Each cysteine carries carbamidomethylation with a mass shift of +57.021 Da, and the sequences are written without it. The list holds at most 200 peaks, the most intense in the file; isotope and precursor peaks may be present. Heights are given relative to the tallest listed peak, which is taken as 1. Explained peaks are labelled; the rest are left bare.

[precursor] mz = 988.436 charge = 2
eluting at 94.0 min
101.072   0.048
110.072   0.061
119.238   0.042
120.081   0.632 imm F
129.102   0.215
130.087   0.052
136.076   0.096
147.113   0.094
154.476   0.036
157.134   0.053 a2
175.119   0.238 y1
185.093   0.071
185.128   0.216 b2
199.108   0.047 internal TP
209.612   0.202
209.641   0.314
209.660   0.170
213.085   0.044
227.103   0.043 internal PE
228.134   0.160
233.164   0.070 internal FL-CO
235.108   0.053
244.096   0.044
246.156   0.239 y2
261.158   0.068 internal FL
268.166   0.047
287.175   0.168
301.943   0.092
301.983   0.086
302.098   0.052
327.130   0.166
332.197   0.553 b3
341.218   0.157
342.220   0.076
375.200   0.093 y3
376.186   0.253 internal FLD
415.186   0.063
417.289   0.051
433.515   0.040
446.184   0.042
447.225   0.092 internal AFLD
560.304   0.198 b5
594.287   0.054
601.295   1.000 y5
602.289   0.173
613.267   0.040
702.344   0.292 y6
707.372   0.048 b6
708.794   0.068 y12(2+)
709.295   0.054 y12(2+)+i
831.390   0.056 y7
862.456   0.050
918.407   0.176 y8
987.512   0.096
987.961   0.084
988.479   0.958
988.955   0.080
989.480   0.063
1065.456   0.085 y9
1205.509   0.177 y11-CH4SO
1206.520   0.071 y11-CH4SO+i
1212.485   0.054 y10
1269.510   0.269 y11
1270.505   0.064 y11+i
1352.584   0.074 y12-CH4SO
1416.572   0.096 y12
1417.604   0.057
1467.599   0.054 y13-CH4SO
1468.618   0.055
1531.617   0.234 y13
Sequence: LAFLDFGM(ox)M(ox)SETPEEAR (probable, 90%)
Chemical formula: C85H130N20O30S2 | Intensity explained: 56% | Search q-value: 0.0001 | Order taken from the database: L1-A2, P13-E14

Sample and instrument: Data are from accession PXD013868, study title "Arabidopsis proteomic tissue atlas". Material from Arabidopsis thaliana was analysed. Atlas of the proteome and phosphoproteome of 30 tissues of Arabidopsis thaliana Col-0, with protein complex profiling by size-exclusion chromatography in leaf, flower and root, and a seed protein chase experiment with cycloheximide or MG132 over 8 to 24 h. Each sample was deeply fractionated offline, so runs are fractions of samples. Experimental condition: strain: Columbia-0; genotype: wild type. Proteins were subjected to digestion with trypsin. The fragmentation method was HCD, and the measurements were made on Q Exactive HF.